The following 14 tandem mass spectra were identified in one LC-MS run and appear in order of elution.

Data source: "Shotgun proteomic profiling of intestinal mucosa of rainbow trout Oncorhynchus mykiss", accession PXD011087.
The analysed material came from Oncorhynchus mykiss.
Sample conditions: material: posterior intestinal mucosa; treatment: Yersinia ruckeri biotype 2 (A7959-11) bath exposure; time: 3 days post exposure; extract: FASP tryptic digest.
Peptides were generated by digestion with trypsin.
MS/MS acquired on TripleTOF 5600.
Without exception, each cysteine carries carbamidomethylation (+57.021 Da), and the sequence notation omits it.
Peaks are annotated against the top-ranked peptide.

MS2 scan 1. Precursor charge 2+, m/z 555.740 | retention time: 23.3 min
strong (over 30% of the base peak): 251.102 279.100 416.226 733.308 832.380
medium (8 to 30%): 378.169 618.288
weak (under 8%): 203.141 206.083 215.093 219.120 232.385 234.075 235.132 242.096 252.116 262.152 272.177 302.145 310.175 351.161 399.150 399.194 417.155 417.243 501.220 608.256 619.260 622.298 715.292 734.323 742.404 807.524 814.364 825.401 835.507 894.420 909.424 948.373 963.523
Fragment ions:
y4: 416.226
y6: 618.288
y7: 733.308
y8: 832.380
b2: 279.100
b3: 378.169
y3-NH3: 302.145
y4-NH3: 399.194
y7-H2O: 715.292
y8-H2O: 814.364
a2: 251.102
Hits:
  DYVDSDPSGR - highly likely
PTMs: none
Bonds covered: 4 of 9

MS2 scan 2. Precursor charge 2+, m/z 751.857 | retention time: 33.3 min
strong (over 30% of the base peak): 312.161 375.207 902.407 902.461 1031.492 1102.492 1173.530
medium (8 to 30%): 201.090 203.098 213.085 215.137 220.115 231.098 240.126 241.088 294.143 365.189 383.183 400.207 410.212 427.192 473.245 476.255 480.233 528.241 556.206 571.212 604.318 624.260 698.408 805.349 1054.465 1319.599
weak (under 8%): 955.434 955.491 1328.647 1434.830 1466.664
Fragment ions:
y3: 375.207
y4: 476.255
b2: 231.098
b2-H2O: 213.085
Hits:
  ETVAAEPAEETPMK - highly likely
PTMs: none
Bonds covered: 3 of 13

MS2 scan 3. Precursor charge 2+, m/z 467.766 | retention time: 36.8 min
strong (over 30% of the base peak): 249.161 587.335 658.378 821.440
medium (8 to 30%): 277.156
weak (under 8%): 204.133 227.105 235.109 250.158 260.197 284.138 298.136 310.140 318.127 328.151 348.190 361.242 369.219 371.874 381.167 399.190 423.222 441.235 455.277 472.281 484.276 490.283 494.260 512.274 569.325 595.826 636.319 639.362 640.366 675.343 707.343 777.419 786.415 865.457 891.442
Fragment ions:
y2: 260.197
y3: 361.242
y4: 490.283
y5: 587.335
y6: 658.378
y7: 821.440
b2: 277.156
b3: 348.190
b6: 675.343
y4-H2O: 472.281
y5-H2O: 569.325
y6-H2O: 640.366
a2: 249.161
internal PE: 227.105
internal YA: 235.109
internal PET-H2O: 310.140
internal PET: 328.151
internal APET: 399.190
internal PETI: 441.235
Hits:
  LYAPETIK - almost certain
PTMs: none
Bonds covered: 6 of 7

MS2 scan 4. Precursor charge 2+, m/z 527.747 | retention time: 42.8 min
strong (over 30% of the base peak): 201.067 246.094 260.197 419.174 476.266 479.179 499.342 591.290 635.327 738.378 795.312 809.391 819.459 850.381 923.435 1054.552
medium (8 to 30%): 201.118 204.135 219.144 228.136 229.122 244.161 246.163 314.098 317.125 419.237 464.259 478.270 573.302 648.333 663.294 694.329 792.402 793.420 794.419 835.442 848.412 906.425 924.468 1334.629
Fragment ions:
y2: 260.197
y4: 476.266
y5: 591.290
y6: 738.378
y7: 809.391
y8: 923.435
b2: 246.094
b3: 317.125
b7: 795.312
y8-NH3: 906.425
Hits:
  MNAFDTDIK - almost certain
PTMs: none
Bonds covered: 6 of 8

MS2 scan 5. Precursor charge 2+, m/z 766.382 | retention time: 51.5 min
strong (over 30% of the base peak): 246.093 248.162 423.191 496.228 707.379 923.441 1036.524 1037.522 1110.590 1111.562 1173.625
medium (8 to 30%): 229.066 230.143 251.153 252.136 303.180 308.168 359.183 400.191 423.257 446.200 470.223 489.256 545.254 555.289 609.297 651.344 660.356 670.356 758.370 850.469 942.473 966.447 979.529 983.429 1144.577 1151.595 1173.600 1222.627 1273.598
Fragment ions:
y2: 248.162
y7: 707.379
y9: 923.441
y10: 1036.524
y11: 1173.600
b2: 246.093
b4: 496.228
b2-NH3: 229.066
b9-NH3: 966.447
Hits:
  NMLHITDTGIGMTK - highly likely
PTMs: none
Bonds covered: 6 of 13

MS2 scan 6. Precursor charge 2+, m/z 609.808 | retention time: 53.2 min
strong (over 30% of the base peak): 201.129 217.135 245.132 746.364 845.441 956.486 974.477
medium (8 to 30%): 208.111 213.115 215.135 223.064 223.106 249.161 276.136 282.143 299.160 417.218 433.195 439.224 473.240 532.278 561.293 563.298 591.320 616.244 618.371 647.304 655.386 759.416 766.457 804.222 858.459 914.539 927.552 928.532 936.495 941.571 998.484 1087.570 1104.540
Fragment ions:
y4: 532.278
y5: 647.304
y6: 746.364
y7: 845.441
y8: 974.477
y9: 1087.570
b2: 245.132
b4: 473.240
y8-H2O: 956.486
a2: 217.135
Hits:
  MIEVVDEIDR - almost certain
PTMs: none
Bonds covered: 6 of 9

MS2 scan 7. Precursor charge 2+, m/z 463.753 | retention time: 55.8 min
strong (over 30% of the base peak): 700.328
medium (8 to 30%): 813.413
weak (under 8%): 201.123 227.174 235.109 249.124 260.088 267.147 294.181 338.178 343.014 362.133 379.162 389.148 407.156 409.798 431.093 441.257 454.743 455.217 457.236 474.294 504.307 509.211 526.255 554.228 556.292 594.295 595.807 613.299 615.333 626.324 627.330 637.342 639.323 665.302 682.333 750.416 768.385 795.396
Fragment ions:
y2: 294.181
y3: 441.257
y5: 613.299
y6: 700.328
y7: 813.413
b2: 227.174
y7-H2O: 795.396
precursor-H2O++: 454.743
internal IS: 201.123
internal SGD: 260.088
internal SGDF: 407.156
Hits:
  LISGDFFK - almost certain
PTMs: none
Bonds covered: 5 of 7

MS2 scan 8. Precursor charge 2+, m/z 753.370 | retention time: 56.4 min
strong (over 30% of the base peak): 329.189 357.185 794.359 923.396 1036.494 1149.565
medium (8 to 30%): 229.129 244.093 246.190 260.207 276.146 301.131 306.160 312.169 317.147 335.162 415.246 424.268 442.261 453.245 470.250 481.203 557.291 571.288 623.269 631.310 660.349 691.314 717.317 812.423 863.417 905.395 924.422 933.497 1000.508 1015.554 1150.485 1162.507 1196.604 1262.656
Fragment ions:
y2: 306.160
y5: 631.310
y6: 794.359
y7: 923.396
y8: 1036.494
y9: 1149.565
y10: 1262.656
y11++: 660.349
b3: 244.093
y7-H2O: 905.395
Hits:
  GEGLLLEYSTHMR - almost certain
PTMs: none
Bonds covered: 8 of 12

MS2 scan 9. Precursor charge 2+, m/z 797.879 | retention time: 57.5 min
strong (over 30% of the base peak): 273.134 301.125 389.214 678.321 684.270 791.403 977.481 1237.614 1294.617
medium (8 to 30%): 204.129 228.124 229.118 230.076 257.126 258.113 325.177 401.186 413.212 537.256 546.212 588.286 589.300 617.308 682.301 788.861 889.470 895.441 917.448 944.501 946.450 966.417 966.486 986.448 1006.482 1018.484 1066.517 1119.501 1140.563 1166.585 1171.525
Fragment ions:
y4: 389.214
y7: 678.321
y8: 791.403
y9: 977.481
y10: 1140.563
y11: 1237.614
y12: 1294.617
b2: 301.125
b7: 917.448
b8-H2O: 986.448
a2: 273.134
precursor-H2O++: 788.861
Hits:
  HYGPYWLSMANAGK - almost certain
PTMs: none
Bonds covered: 7 of 13

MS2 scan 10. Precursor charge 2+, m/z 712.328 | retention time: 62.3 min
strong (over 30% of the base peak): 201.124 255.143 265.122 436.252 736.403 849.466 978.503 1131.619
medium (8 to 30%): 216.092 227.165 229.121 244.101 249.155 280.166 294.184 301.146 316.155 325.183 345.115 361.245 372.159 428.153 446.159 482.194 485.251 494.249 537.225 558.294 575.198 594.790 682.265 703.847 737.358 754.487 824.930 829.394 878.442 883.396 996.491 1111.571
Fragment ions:
y2: 294.184
y4: 436.252
y7: 849.466
y8: 978.503
b4: 446.159
b5: 575.198
internal INWA: 485.251
Hits:
  DDNTEINWAAFK - highly likely
PTMs: none
Bonds covered: 4 of 11

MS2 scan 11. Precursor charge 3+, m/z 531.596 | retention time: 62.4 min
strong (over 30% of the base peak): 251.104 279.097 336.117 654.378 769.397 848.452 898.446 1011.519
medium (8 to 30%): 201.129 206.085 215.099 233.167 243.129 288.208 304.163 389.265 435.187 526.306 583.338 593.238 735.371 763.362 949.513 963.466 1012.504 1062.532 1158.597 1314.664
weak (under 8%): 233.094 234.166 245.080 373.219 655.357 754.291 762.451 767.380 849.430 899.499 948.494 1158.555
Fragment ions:
y2: 288.208
y4: 526.306
y5: 583.338
y6: 654.378
y7: 769.397
y8: 898.446
y9: 1011.519
y10: 1158.597
y12: 1314.664
b2: 279.097
b3: 336.117
b4: 435.187
a2: 251.104
Hits:
  DYGVFLEDAGHTLR - almost certain
PTMs: none
Bonds covered: 10 of 13

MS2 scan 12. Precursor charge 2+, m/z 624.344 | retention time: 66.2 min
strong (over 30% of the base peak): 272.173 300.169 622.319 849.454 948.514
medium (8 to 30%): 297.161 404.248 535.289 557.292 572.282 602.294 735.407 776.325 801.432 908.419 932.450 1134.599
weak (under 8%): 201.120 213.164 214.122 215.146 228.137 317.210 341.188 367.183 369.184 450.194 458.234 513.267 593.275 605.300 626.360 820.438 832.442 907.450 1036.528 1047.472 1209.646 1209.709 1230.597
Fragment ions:
y4: 404.248
y5: 535.289
y6: 622.319
y7: 735.407
y8: 849.454
y9: 948.514
y10: 1134.599
b2: 300.169
b5: 626.360
y6-NH3: 605.300
a2: 272.173
internal IS: 201.120
Hits:
  IWVNISMSGIK - almost certain
PTMs: none
Bonds covered: 7 of 10

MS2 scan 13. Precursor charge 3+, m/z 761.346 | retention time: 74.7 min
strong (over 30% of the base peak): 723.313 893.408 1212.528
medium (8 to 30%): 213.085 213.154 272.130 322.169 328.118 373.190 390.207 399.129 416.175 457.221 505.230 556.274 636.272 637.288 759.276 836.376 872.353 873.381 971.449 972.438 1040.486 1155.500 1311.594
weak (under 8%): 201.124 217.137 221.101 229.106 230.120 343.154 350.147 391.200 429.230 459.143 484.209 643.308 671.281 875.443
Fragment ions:
y3: 390.207
y4: 505.230
y5: 636.272
y6: 723.313
y7: 836.376
y8: 893.408
y9: 1040.486
y10: 1155.500
y11: 1212.528
y12: 1311.594
b6: 759.276
b7: 872.353
b3-NH3: 399.129
internal LS: 201.124
internal DP: 213.085
internal PDMLV: 556.274
Hits:
  WNDPDMLVVGDFGLSMDQSR - almost certain
PTMs: none
Bonds covered: 12 of 19

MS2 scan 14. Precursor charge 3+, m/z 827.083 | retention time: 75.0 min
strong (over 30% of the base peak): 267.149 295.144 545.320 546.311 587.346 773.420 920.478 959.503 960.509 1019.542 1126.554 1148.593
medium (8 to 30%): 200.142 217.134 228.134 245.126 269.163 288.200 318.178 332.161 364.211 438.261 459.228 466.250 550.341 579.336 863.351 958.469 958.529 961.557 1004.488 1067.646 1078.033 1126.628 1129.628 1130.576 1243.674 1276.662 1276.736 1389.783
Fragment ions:
y2: 288.200
y5: 587.346
y7: 773.420
y8: 920.478
y9: 1019.542
y10: 1148.593
y12: 1389.783
y18++: 1004.488
y19++: 1078.033
y20++: 1126.554
b2: 228.134
y10-H2O: 1130.576
a2: 200.142
internal VFA: 318.178
internal PFS: 332.161
Hits:
  NLPFSATEDDLKEVFADAVEIR - highly likely
PTMs: none
Bonds covered: 10 of 21